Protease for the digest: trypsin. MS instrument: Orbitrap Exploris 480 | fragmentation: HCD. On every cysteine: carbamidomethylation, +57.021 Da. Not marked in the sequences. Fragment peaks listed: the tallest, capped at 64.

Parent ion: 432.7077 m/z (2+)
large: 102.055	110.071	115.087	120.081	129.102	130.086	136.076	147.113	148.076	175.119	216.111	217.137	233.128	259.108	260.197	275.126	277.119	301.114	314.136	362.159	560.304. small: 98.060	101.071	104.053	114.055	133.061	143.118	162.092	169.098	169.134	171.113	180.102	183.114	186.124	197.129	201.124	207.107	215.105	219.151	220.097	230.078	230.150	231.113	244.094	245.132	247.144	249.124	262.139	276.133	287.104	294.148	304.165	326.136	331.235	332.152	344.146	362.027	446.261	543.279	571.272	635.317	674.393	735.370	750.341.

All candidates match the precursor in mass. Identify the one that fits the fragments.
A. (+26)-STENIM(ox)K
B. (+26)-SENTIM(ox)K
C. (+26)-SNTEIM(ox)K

A. The matched b and y ions number 6 for A, 4 for B and 4 for C.

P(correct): 0.90
Peak assignments: y1 (147.113), y2 (294.148), b1 (114.055), b2 (215.105), b3 (344.146), b5 (571.272), y1-18 (129.102), y1-17 (130.086), y2-64 (230.150), y2-17 (277.119), b3-18 (326.136), a5 (543.279), imm. E (102.055), imm. M (104.053)